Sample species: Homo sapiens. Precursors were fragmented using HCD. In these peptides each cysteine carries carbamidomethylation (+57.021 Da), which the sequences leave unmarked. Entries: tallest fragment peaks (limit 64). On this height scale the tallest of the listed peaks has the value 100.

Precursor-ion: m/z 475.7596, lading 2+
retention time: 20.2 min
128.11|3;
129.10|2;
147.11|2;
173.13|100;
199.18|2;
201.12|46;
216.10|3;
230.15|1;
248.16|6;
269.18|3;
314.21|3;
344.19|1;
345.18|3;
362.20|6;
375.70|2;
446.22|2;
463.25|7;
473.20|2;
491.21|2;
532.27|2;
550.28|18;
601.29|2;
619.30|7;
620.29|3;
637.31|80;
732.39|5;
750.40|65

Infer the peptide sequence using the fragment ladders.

For precursor m/z 475.7596 and charge 2+: neutral mass 949.505 Da.

y ladder as read from the C-terminus, with water plus a proton (19.018) as the base:
y1 147.11: +128.09 = K
y2 248.16: +101.05 = T
y3 362.20: +114.04 = N
y4 463.25: +101.05 = T
y5 550.28: +87.03 = S
y6 637.31: +87.03 = S
y7 750.40: +113.09 = L/I
Difference between MH+ and the last y ion: 200.11 = tentatively L/I + S, or T + V, order unknown

Beginning at a proton (1.007), read the b ions from the N-terminus:
b2 201.12: +200.11 = tentatively L/I + S, or T + V, order unknown
b3 314.21: +113.09 = L/I

Sequence with mass gaps: [gap 200.11]LSSTNTK. Read L as L or I.

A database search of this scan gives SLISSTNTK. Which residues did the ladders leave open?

Gap 200.11 -> SL (200.116)
Peptide mass: 949.508 Da (calculated).

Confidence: almost certain
Assigned peaks:
- 147.11: y1
- 248.16: y2
- 362.20: y3
- 463.25: y4
- 550.28: y5
- 637.31: y6
- 750.40: y7
- 375.70: y7(2+)
- 201.12: b2
- 314.21: b3
- 129.10: y1-H2O
- 230.15: y2-H2O
- 344.19: y3-H2O
- 345.18: y3-NH3
- 446.22: y4-NH3
- 532.27: y5-H2O
- 619.30: y6-H2O
- 732.39: y7-H2O
- 173.13: a2
- 216.10: internal TN